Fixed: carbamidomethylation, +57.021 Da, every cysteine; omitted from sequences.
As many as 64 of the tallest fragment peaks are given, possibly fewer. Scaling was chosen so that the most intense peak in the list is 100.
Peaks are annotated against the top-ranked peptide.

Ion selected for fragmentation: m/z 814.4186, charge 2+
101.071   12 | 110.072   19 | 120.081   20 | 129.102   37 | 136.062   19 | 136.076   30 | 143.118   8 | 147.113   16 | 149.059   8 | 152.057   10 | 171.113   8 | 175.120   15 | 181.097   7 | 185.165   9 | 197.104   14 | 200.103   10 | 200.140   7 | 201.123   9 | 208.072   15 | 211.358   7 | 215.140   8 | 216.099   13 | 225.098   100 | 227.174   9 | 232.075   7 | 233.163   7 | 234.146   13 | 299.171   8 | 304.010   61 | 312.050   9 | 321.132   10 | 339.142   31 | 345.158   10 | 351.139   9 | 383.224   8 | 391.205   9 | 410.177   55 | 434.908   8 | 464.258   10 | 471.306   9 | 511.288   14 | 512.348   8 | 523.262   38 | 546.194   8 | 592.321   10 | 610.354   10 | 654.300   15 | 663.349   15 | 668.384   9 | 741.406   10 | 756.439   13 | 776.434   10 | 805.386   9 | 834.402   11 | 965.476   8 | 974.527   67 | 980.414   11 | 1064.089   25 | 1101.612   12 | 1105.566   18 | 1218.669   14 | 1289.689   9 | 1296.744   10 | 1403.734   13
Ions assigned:
101.071 → immonium Q
110.072 → immonium H
129.102 → y1-18
147.113 → y1
197.104 → a2
200.103 → AQ internal
215.140 → TI internal
225.098 → b2
234.146 → y2
299.171 → NAL internal
321.132 → b3-18
339.142 → b3
410.177 → b4
464.258 → y4
511.288 → PTIAQ internal
523.262 → b5
592.321 → y5
610.354 → PTIAQV internal
654.300 → b6
663.349 → y6
776.434 → y7
834.402 → b8-18
965.476 → b9
974.527 → y9
1105.566 → y10
1218.669 → y11
1289.689 → y12
1403.734 → y13
Sequence: SHNALMPTIAQVMSK (near certain, 99%)
Modifications: none
Chemical formula: C69H118N20O21S2
Theoretical neutral mass: 1626.8222 Da
Error: +0.3 ppm
Matched intensity: 57%
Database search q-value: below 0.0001
Order not fixed by the main ion series: S1-H2, P7-T8, V12-M13

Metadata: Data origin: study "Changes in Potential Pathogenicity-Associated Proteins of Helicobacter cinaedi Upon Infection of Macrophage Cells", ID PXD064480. The origin of the sample is Helicobacter cinaedi CCUG 18818 = ATCC BAA-847. Proteolysis: trypsin. Recorded on Q Exactive HF.